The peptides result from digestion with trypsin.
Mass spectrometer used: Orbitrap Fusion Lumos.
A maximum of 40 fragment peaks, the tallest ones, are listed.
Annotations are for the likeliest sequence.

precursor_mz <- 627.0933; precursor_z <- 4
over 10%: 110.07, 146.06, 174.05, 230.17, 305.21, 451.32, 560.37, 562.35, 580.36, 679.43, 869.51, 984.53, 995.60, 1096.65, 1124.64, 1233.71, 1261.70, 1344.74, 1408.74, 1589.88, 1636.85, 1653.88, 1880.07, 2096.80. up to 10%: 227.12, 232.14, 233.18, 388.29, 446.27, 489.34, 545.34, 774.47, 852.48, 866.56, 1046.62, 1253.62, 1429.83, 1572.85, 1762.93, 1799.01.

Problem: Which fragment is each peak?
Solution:
mz,ion
1124.64,b4
1261.70,b5
580.36,y2
1233.71,a5
451.32,y1
1408.74,b6
110.07,immonium H
1344.74,b6-CH4SO
679.43,y3
995.60,b3
305.21,tag ion
1096.65,a4
562.35,y2-H2O
1636.85,b8
869.51,y4
984.53,y5
1572.85,b8-CH4SO
1762.93,b9-CH4SO
852.48,y4-NH3
866.56,b2

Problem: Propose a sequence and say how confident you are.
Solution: (tmtpro)-K(tmtpro)EEEHM(ox)IDW(kyn)VEK(tmtpro) (probable, 90%)